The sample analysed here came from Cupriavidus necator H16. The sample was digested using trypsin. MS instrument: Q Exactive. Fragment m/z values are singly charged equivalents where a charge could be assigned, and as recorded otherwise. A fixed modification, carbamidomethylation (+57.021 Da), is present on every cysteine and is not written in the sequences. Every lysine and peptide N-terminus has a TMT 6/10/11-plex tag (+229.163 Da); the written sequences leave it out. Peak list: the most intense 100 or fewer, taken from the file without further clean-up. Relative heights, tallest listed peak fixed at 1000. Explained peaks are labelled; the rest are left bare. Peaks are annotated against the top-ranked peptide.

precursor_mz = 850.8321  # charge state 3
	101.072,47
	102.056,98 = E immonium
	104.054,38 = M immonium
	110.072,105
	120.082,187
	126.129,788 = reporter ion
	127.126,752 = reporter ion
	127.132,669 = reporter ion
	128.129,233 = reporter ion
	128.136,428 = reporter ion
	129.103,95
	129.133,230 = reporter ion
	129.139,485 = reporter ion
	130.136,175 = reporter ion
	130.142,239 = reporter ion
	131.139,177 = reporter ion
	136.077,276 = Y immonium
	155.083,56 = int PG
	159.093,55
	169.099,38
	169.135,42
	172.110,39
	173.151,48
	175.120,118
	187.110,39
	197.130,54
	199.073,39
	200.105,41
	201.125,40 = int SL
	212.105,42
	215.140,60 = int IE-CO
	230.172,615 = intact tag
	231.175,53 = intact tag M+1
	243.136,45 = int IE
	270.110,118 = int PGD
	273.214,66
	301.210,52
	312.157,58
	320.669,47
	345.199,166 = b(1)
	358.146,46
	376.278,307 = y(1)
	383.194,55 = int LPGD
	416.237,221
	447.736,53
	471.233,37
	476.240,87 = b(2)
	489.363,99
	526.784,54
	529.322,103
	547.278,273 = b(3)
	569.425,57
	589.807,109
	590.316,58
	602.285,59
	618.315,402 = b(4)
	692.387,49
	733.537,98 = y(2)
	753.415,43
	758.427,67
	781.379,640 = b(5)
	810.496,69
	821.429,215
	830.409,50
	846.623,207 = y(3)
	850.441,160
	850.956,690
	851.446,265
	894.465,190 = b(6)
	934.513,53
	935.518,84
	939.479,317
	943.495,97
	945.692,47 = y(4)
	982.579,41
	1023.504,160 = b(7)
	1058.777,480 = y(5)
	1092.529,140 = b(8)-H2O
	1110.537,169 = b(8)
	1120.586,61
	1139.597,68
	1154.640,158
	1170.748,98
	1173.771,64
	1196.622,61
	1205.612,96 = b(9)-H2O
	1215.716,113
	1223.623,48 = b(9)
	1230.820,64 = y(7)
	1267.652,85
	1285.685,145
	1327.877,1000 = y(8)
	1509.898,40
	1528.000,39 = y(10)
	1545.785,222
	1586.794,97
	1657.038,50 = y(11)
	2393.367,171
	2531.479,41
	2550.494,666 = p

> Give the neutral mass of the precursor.
M = (m/z − 1.00728) × 3 = 2549.474 Da.

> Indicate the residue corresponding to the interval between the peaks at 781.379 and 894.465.
Measured gap 113.086 versus residue mass 113.084: a match to leucine or isoleucine (L/I).

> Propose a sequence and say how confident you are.
DMAAYIESLPGDLVLKK
Confidence in the match: confident

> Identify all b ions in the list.
b1, b2, b3, b4, b5, b6, b7, b8 and b9.

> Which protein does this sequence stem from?
C-type cytochrome (H16_A1121, Q0KCK9), residues 116 to 132.